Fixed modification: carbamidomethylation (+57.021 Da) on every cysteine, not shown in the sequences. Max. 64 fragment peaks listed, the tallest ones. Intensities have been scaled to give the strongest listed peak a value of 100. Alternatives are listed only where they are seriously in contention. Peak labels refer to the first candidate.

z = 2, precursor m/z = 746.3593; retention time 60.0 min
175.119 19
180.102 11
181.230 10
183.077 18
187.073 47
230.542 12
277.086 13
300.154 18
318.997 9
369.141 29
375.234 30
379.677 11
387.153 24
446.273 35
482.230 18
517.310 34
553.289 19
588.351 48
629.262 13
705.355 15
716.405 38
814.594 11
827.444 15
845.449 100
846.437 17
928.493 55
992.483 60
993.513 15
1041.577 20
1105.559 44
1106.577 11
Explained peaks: 175.119 = y1 +R | 375.234 = y3 +SL | 446.273 = y4 +A | 517.310 = y5 +A | 588.351 = y6 +A | 716.405 = y7 +Q | 845.449 = y8 +E | 992.483 = y9 +M[+15.9949] | 1105.559 = y10 +L | 553.289 = y10^2 | 387.153 = b4 | 827.444 = y8-H2O | 1041.577 = y10-CH4SO | 183.077 = b2-H2O | 369.141 = b4-H2O | 482.230 = b5-H2O | 629.262 = b6-H2O | 187.073 = int(GE) | 277.086 = int(M[+15.9949]E) | 300.154 = int(GEL)
Shortlist:
#1 EAGELM[+15.9949]EQAAASLR (prob. 99%)
Elemental formula: C60H102N18O24S
Calculated mass: 1490.7035 Da
Precursor mass error: +0.4 ppm
Backbone bonds with an ion: 9 of 13
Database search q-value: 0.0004
From protein: Uncharacterized protein YgeA (BV898_14409, A0A9X6N8U9)
Species: Hypsibius exemplaris
Neutral mass: 1490.704 Da
Order not shown by the fragments: E1-E4, S12-L13

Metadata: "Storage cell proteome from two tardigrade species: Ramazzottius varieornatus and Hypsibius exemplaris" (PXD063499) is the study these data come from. The study covers Ramazzottius varieornatus and Hypsibius exemplaris. The digestion used trypsin. Which instrument and fragmentation? Orbitrap Exploris 480 and HCD.